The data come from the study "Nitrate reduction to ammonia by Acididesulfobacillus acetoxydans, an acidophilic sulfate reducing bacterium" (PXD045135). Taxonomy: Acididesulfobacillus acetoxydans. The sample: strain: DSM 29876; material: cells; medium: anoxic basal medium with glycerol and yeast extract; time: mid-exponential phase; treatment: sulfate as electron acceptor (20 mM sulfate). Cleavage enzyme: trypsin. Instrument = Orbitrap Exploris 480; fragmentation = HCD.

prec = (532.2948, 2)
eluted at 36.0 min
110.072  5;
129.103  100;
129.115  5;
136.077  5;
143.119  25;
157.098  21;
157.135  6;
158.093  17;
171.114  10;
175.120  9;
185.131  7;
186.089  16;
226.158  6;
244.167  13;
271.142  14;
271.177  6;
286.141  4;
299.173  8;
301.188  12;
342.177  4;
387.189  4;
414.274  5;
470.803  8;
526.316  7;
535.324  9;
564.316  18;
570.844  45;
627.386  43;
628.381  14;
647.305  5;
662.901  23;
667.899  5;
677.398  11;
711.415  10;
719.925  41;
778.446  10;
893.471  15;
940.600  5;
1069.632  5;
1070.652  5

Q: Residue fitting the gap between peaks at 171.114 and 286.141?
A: The peaks are 115.027 apart, matching aspartate (D) with residue mass 115.027.

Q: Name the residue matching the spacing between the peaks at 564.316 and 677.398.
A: Gap 113.082: leucine or isoleucine (L/I), residue mass 113.084.

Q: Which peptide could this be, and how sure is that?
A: GLDTLFELR
Match probability: 99%

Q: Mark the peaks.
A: 129.115 imm(R); 143.119 a2; 158.093 y1-NH3; 171.114 b2; 175.120 y1; 271.177 y2-NH3; 286.141 b3; 387.189 b4; 564.316 y4; 677.398 y5; 778.446 y6; 893.471 y7
Probably co-isolated: GVNALAEAVRVTLGPK [z=3] - 157.098 b2; 244.167 y2; 271.142 b3; 301.188 y3; 342.177 b4; 414.274 y4; 940.600 y9